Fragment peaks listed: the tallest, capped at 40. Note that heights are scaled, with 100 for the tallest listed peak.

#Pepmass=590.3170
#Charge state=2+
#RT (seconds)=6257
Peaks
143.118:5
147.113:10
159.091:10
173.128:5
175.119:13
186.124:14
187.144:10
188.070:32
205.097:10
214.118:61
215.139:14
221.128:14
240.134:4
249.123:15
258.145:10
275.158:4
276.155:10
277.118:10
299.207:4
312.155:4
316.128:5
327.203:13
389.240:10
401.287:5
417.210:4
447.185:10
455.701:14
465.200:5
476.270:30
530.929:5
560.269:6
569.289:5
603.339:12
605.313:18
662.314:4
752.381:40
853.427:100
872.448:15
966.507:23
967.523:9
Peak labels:
147.113,y1+ +K
276.155,y2+ +E
389.240,y3+ +L
476.270,y4+ +S
605.313,y5+ +E
752.381,y6+ +F
853.427,y7+ +T
966.507,y8+ +I
214.118,b2+ +[Carbamyl]-GL
327.203,b3+ +I
258.145,y2-H2O+
186.124,a2+
299.207,a3+
187.144,IT-CO internal
215.139,IT internal
221.128,TF-CO internal
249.123,TF internal
277.118,FE internal
465.200,TFES internal
Proposed peptide: [Carbamyl]-GLITFESLEK
Est. probability: 85%
Mods: carbamylation on the N-terminus | Monoisotopic mass: 1178.6183 Da | Cleavages seen: 8 of 9 | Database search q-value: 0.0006 | Observed mass: 1178.619 Da | Residues whose order the peaks leave open: G1-L2

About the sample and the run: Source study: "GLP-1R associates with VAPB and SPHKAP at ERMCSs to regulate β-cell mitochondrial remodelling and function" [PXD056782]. The specimen is from Rattus norvegicus. Sample conditions: material: beta cell line (insulinoma cells); extract: anti-FLAG co-immunoprecipitate, on-bead tryptic digest. Protease for the digest: trypsin. These are HCD spectra acquired on Q Exactive.